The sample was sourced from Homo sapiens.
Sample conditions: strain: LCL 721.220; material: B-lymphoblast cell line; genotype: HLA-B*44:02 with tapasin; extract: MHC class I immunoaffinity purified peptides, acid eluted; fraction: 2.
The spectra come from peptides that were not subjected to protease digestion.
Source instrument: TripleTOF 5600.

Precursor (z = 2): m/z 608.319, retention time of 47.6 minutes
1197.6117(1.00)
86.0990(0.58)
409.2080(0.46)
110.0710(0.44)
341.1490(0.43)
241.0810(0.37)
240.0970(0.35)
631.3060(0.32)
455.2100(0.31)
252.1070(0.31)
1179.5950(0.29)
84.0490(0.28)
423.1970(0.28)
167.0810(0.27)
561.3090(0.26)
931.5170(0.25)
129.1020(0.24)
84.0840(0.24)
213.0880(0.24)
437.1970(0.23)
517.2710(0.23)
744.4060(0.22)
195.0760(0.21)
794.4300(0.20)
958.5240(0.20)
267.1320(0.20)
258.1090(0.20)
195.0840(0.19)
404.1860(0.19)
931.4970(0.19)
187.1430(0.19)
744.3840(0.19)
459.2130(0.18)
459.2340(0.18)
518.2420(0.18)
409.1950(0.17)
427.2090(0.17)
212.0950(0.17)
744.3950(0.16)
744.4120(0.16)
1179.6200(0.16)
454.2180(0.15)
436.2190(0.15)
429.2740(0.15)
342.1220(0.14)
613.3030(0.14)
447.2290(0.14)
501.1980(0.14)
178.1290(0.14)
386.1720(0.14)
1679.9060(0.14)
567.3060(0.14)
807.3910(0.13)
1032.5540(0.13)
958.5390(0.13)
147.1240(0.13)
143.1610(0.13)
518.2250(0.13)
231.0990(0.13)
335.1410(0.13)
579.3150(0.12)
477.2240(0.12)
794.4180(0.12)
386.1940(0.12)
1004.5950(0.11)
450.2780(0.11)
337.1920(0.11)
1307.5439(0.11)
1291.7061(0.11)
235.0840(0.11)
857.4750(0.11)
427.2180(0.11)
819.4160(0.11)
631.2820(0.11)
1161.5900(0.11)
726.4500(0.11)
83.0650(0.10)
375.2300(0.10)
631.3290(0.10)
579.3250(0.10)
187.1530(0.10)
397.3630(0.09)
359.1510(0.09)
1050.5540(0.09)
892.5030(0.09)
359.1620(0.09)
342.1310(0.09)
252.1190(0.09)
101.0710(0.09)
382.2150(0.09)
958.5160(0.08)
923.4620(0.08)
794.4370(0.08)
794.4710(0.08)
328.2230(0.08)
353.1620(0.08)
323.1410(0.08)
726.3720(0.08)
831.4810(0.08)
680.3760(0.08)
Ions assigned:
267.1320 y2
404.1860 y3
518.2420 y4
631.3290 y5
744.4060 y6
857.4750 y7
958.5390 y8
258.1090 b2
359.1510 b3
1050.5540 b9
613.3030 y5-H2O
240.0970 b2-H2O
241.0810 b2-NH3
341.1490 b3-H2O
342.1310 b3-NH3
455.2100 b4-NH3
567.3060 b5-H2O
794.4370 b7-H2O
931.4970 b8-H2O
1032.5540 b9-H2O
517.2710 b9-NH3++
101.0710 a1
328.2230 internal-TIL
86.0990 imm. L/I
110.0710 imm. H
Matches: {"QETILLNHTF": "99%"}
Mods: none; Molecular formula: C55H86N14O17; Theoretical neutral mass: 1214.6295 Da; Share of listed intensity explained: 29%; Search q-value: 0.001; Organism: Homo sapiens; Neutral mass: 1214.623 Da; Order taken from the database: Q1-E2